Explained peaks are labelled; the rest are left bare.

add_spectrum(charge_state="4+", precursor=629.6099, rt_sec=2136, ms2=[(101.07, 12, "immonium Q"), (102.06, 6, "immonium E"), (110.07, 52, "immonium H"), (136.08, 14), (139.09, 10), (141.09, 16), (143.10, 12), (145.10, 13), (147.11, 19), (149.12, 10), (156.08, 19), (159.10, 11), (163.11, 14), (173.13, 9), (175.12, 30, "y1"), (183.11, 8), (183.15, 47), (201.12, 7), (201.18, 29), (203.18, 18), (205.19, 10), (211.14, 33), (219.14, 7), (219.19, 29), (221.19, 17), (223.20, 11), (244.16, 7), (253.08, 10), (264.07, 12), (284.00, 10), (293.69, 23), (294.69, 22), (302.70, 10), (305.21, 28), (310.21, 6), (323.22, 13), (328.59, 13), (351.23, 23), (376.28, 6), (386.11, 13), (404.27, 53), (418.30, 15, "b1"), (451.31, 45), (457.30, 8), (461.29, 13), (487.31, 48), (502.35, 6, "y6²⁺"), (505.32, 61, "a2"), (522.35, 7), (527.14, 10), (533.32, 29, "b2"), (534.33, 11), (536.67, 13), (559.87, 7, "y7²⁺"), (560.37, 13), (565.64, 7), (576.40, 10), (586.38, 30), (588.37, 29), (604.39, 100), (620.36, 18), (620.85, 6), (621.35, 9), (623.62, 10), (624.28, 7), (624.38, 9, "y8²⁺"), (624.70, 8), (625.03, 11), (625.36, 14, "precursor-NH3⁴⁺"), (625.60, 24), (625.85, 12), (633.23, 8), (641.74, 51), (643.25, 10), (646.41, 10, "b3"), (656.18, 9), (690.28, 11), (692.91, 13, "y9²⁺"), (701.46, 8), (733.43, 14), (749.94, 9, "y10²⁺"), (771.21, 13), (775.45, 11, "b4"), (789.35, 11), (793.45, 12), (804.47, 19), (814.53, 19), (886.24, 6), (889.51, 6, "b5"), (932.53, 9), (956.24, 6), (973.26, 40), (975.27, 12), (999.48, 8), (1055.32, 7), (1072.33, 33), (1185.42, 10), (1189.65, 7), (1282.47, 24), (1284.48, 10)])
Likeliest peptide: (+304.21)-IDIENQNHEDK(+304.21)LAVIR
Reliability: 99%
Competing matches: -
Modifications: an iTRAQ 8-plex tag on the N-terminus and an iTRAQ 8-plex tag on K11; Intensity explained: 17%; Bonds covered: 11 of 15; Measured neutral mass: 2514.410 Da; Residues the ladder does not order: K11-I15

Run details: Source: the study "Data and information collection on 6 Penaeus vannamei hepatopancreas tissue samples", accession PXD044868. This sample is of Penaeus vannamei origin. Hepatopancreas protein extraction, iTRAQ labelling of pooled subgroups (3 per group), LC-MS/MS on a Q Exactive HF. Sample conditions: material: hepatopancreas; treatment: white spot syndrome virus infection; time: 12 h post infection. Protein digestion was performed with trypsin. The peptides were measured on Q Exactive HF.